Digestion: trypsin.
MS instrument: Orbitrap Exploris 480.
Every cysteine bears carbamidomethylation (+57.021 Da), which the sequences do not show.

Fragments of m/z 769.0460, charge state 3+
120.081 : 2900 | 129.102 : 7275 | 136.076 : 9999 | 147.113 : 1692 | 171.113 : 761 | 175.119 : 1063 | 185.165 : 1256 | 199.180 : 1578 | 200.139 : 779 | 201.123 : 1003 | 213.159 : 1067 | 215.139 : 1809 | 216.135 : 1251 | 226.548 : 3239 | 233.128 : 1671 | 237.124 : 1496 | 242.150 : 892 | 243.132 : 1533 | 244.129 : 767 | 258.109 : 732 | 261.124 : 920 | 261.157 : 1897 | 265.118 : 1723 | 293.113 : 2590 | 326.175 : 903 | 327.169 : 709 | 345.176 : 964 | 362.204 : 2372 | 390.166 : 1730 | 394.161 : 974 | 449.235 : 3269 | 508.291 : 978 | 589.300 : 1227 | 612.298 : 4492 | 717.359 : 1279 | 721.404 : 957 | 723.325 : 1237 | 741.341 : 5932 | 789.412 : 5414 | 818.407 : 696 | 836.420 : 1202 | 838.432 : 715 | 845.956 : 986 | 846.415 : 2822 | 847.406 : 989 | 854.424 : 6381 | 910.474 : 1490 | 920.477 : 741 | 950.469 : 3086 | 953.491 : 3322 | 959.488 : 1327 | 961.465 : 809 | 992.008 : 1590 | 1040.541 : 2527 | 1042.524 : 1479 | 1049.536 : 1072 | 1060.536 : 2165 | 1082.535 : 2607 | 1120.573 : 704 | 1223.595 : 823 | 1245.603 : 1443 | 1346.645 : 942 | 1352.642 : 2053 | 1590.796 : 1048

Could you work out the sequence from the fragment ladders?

Precursor m/z 769.0460 at 3+ works out to 2304.116 Da neutral mass.

y series, read from the C-terminus, beginning at water plus a proton (19.018):
y1 147.113: +128.095 = K
y2 261.157: +114.044 = N
y3 362.204: +101.047 = T
y4 449.235: +87.031 = S
y5 612.298: +163.063 = Y
y6 741.341: +129.043 = E
y7 854.424: +113.083 = L/I
y8 953.491: +99.067 = V
y9 1082.535: +129.044 = E
y10 1245.603: +163.068 = Y
y11 1346.645: +101.042 = T
Last y ion to MH+: 958.48 = a gap that this step does not resolve

Starting from a proton (1.007), the b series reads from the N-terminus:
b2 216.135: +215.128 = a mass that would fit K + S
b3 345.176: +129.041 = E
b5 589.300: +244.124 = a mass that would fit F + P, or L/I + M
b6 717.359: +128.059 = Q
b8 959.488: +242.129 = a mass that would fit E + L/I, or K + N
b9 1060.536: +101.048 = T
b10 1223.595: +163.059 = Y
b11 1352.642: +129.047 = E

Reading, N- to C-terminus: {215.128}E{244.124}Q{242.129}TYEVLEYSTNK (unresolved stretches are given as masses). Mass does not tell L from I, so L stands for either.

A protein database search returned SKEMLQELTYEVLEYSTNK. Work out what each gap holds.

- SK: calculated 215.127, observed 215.128
- ML: calculated 244.125, observed 244.124
- EL: calculated 242.127, observed 242.129
Whole peptide: calculated 2304.120 Da, measured 2304.116.

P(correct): 99%
Ions assigned: 147.113 is y(1), 261.157 is y(2), 362.204 is y(3), 449.235 is y(4), 612.298 is y(5), 741.341 is y(6), 854.424 is y(7), 953.491 is y(8), 1082.535 is y(9), 1245.603 is y(10), 1346.645 is y(11), 216.135 is b(2), 345.176 is b(3), 589.300 is b(5), 717.359 is b(6), 959.488 is b(8), 1060.536 is b(9), 1223.595 is b(10), 1352.642 is b(11), 129.102 is y(1)-H2O, 244.129 is y(2)-NH3, 723.325 is y(6)-H2O, 836.420 is y(7)-H2O, 327.169 is b(3)-H2O, 1042.524 is b(9)-H2O, 185.165 is internal VL-CO, 213.159 is internal VL, 215.139 is internal LT, 237.124 is internal TY-CO, 242.150 is internal LQ, 243.132 is internal EL, 258.109 is internal QE, 265.118 is internal TY, 293.113 is internal YE, 394.161 is internal TYE, 136.076 is Imm-Y
Probably mixed in: IGGGSVLKPLMEAVNDNVFSVR [z=3] - 171.113 is b(2), 175.119 is y(1), 508.291 is y(4), 950.469 is y(8), 1049.536 is y(9), 1120.573 is y(10), 1590.796 is y(14)